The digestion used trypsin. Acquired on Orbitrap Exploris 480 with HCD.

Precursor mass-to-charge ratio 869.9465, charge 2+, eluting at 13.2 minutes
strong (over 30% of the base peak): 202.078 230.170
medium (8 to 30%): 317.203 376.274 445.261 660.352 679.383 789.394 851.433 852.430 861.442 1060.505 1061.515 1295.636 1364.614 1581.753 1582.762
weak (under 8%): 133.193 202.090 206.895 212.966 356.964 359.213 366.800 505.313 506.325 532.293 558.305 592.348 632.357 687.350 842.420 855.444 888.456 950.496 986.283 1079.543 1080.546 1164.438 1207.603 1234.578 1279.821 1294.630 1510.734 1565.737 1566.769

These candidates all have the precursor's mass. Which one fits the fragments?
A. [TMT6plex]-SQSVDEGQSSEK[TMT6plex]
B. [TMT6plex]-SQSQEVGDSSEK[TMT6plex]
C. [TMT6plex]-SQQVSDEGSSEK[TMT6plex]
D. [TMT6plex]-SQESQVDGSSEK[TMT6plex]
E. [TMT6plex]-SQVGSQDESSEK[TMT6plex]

Pick B, [TMT6plex]-SQSQEVGDSSEK[TMT6plex]. b and y ions that find a matching peak: 11 for A, 17 for B, 9 for C, 13 for D and 9 for E.

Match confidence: 0.99
Marked peaks:
mz,ion
230.17,cleaved tag
317.20,b1
376.27,y1
445.26,b2
505.31,y2
532.29,b3
592.35,y3
632.36,a4
660.35,b4
679.38,y4
789.39,b5
851.43,y6
852.43,y6 M+1
861.44,p-NH3 2+
888.46,b6
950.50,y7
1060.51,b8
1079.54,y8
1207.60,y9
1234.58,b10
1294.63,y10